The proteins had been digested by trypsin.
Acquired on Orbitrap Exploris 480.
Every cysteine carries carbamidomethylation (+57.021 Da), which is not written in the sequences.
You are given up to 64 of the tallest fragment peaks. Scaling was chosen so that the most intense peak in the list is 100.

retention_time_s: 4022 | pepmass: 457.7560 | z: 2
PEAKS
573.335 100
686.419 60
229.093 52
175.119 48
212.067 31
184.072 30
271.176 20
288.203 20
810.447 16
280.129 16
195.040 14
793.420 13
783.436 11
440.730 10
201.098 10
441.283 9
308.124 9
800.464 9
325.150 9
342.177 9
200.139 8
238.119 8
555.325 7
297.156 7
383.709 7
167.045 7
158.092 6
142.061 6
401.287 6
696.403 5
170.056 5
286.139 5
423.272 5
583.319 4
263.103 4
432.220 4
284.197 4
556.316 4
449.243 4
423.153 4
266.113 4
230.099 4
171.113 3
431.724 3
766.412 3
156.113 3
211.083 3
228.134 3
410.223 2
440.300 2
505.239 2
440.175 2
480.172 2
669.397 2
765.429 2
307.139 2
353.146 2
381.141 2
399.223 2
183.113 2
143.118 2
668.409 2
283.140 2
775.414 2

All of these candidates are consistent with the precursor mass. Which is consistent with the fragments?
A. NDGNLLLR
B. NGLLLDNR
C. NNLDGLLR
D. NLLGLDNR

The answer is C. Matching b and y ions: 4 for A, 2 for B, 8 for C and 3 for D.

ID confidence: 0.99
What each peak is:
* 573.335 = y5
* 686.419 = y6
* 229.093 = b2
* 175.119 = y1
* 212.067 = b2-NH3
* 271.176 = y2-NH3
* 288.203 = y2
* 783.436 = y7-NH3
* 201.098 = a2
* 441.283 = y4-NH3
* 800.464 = y7
* 325.150 = b3-NH3
* 342.177 = b3
* 200.139 = int(NL-CO)
* 555.325 = y5-H2O
* 158.092 = y1-NH3
* 401.287 = y3
* 286.139 = int(LDG)
* 284.197 = int(GLL)
* 449.243 = p-NH3++
* 171.113 = int(GL)
* 211.083 = b2-H2O
* 228.134 = int(NL)
* 440.300 = y4-H2O
* 440.175 = b4-NH3
* 669.397 = y6-NH3
* 399.223 = int(LDGL)
* 143.118 = int(GL-CO)
* 668.409 = y6-H2O